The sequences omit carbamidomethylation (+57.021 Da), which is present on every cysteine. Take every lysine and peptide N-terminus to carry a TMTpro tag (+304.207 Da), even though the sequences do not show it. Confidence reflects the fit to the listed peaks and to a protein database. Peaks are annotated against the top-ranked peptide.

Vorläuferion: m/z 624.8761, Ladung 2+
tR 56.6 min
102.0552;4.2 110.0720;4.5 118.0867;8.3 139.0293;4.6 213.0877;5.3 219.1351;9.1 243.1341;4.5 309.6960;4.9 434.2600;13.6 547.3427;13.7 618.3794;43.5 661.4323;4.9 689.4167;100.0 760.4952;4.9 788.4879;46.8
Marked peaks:
y1 +V: 118.0867
y2 +T: 219.1351
b1 +E: 434.2600
b2 +I: 547.3427
b3 +A: 618.3794
b4 +A: 689.4167
b5 +V: 788.4879
a5: 760.4952
internal IE: 243.1341
imm(E): 102.0552
Best hit: EIAAVIETV, 0.99
Mods: only the fixed ones | Precursor mass error: +6.3 ppm | Intensity explained: 91% | Bonds covered: 7 of 8 | Protein match: COMM domain-containing protein 6 (Commd6, Q3V4B5) | Residues: 79-87 | Measured neutral mass: 1247.738 Da | Residues the ladder does not order: I6-E7

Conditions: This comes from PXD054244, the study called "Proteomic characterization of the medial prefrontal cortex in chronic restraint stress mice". The analysed material came from Mus musculus. Sample conditions: material: medial prefrontal cortex. The digest was prepared with trypsin. MS/MS acquired on Orbitrap Fusion Lumos.